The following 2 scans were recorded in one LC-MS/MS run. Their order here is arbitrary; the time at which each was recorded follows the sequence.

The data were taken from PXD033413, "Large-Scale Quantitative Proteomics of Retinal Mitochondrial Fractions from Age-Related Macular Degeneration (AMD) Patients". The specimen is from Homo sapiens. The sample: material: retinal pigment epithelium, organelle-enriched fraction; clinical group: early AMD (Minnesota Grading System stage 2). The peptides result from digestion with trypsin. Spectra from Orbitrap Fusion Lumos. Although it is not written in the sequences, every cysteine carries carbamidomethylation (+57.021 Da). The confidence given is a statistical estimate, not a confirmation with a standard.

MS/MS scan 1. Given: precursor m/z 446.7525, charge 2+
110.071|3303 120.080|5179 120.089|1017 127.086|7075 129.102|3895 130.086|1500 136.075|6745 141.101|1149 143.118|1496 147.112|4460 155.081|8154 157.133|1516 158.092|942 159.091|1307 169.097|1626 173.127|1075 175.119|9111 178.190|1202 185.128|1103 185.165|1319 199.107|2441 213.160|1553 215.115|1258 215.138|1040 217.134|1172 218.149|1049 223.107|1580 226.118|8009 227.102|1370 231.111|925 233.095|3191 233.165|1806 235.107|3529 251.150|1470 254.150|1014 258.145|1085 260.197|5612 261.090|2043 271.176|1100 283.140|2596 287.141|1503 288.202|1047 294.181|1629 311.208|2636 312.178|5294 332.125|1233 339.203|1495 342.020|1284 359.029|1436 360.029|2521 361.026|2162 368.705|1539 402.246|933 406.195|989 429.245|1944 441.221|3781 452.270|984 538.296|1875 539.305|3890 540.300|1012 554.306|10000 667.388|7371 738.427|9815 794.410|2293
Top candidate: GPALLEHR
Posterior probability: 0.99
Marked peaks: y1 (175.119); y2 (312.178); y3 (441.221); y4 (554.306); y5 (667.388); y6 (738.427); b2 (155.081); b3 (226.118); b4 (339.203); y1-NH3 (158.092); a2 (127.086); a4 (311.208); internal-PA-CO (141.101); internal-AL-CO (157.133); internal-PA (169.097); internal-AL (185.128); immonium H (110.071)
Elution time: 70.8 minutes

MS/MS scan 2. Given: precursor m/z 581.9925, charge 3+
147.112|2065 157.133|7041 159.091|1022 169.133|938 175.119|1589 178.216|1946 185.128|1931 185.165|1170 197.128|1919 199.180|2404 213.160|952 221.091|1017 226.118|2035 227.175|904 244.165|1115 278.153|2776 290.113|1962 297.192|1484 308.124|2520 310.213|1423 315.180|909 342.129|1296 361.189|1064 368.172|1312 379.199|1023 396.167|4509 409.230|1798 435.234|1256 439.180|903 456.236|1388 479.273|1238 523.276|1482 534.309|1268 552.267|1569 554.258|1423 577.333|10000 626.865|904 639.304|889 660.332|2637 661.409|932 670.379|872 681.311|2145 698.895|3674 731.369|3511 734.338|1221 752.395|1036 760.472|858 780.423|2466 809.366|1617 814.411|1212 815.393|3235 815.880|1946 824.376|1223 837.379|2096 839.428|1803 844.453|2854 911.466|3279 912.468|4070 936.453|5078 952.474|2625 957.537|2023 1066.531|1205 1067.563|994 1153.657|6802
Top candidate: ALYGSVPVLLAHNPHR
Posterior probability: 0.99
Marked peaks: y1 (175.119); y3 (409.230); y4 (523.276); y5 (660.332); y6 (731.369); y7 (844.453); y8 (957.537); y8 2+ (479.273); y10 (1153.657); y10 2+ (577.333); y11 2+ (626.865); y12 2+ (670.379); y13 2+ (698.895); y14 2+ (780.423); b2 (185.128); a2 (157.133); internal-YGS-H2O (290.113); internal-YGS (308.124); internal-PVL (310.213)
Elution time: 63.6 minutes